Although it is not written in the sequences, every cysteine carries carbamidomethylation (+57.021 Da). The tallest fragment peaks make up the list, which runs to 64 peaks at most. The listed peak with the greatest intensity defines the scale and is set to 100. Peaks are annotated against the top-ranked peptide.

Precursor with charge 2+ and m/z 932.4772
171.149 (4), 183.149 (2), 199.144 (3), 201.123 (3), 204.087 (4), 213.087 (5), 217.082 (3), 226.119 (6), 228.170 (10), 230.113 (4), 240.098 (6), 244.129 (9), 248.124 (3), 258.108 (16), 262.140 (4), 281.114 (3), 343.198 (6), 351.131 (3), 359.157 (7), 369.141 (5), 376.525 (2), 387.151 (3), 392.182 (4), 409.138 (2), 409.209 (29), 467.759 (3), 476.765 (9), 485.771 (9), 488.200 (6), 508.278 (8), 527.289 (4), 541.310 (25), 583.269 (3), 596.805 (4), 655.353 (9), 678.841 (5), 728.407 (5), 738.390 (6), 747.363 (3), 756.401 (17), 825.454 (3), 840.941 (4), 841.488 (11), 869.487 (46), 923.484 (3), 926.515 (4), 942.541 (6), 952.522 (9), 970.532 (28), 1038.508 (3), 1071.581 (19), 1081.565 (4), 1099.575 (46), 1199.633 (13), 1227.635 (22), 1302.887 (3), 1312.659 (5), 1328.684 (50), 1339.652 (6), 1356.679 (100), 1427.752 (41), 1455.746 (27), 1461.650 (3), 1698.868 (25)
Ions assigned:
m/z 1356.679: b12+
m/z 1328.684: a12+
m/z 869.487: b8+
m/z 1099.575: b10+
m/z 1427.752: a13+
m/z 409.209: y3+
m/z 970.532: b9+
m/z 1455.746: b13+
m/z 1698.868: b15+
m/z 541.310: b5+
m/z 1227.635: b11+
m/z 1071.581: a10+
m/z 756.401: b7+
m/z 258.108: int EQ
m/z 1199.633: a11+
m/z 841.488: a8+
m/z 228.170: int VK
m/z 476.765: b9-H2O++
m/z 952.522: b9-H2O+
m/z 485.771: b9++
m/z 244.129: int KD
m/z 655.353: b6+
m/z 508.278: y4+
m/z 359.157: int TEQ
m/z 343.198: int VKD
m/z 738.390: b7-H2O+
m/z 942.541: a9+
m/z 240.098: int EQ-H2O
m/z 1339.652: b12-NH3+
m/z 488.200: int TEQE
m/z 369.141: int EQE-H2O
m/z 678.841: b12++
m/z 728.407: a7+
m/z 840.941: b15-H2O++
m/z 230.113: int EQ-CO
m/z 171.149: a2+
m/z 1081.565: b10-H2O+
m/z 392.182: y3-NH3+
m/z 281.114: y2+
m/z 747.363: y6-H2O+
m/z 199.144: b2+
m/z 387.151: int EQE
Match: VVRADNTLTEQEVKDF
P(correct): 99%
Monoisotopic mass: 1862.9374 Da
Mass error: +1.3 ppm
Share of listed intensity explained: 90%
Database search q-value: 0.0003
Protein match: 4-coumarate--CoA ligase (acs-14, Q19339)
Species: Caenorhabditis elegans
Measured neutral mass: 1862.940 Da
Residues the ladder does not order: R3-D5

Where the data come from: Source organism: Caenorhabditis elegans. Sample conditions: strain: syp-4::ha(ie29); gfp::cosa-1(meIs8); genotype: HA-tagged SYP-4, GFP-tagged COSA-1; material: meiotic nuclei from germline; time: young adult (48 hours after L1); medium: peptone-enriched nematode growth medium with E. coli OP50; treatment: bait: anti-HA antibody (SYP-4::HA); extract: anti-HA immunoprecipitation, in-gel digestion. Digested with chymotrypsin.